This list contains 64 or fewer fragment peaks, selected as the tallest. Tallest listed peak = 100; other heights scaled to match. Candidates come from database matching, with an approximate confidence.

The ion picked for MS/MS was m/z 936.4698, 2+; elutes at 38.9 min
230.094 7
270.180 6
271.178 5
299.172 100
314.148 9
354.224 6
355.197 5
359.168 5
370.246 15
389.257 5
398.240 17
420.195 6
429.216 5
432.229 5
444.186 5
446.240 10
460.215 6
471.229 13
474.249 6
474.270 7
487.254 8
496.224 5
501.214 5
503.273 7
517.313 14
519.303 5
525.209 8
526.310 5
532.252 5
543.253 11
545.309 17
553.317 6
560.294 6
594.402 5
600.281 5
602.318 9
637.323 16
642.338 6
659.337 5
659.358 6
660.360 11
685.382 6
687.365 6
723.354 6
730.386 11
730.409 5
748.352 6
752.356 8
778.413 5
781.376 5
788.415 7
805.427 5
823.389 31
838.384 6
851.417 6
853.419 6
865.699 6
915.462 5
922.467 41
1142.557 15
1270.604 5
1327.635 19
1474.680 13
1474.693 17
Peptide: AVQVFGGAGYVADYGIER
How sure: 99%
Other contenders: -
PTMs: none
Calculated monoisotopic mass: 1870.9214 Da
Backbone bonds with an ion: 12 of 17
Precursor neutral mass: 1870.925 Da
Order not fixed by the main ion series: A1-V2, G9-Y10, G15-R18
Identified fragments:
271.178 → a3+
299.172 → b3+
370.246 → a4+
398.240 → b4+
474.270 → y4+
517.313 → a5+
545.309 → b5+
602.318 → b6+
637.323 → y5+
659.358 → b7+
730.386 → b8+
752.356 → y6+
823.389 → y7+
851.417 → y16++
922.467 → y8+
1142.557 → y10+
1270.604 → y12+
1327.635 → y13+
1474.693 → y14+

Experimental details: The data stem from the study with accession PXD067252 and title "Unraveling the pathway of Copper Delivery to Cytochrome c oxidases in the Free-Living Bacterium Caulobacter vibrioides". The sample was taken from Caulobacter vibrioides NA1000. The sample: strain: NA1000; material: whole cells. The proteins had been digested by trypsin. Which instrument? timsTOF Pro.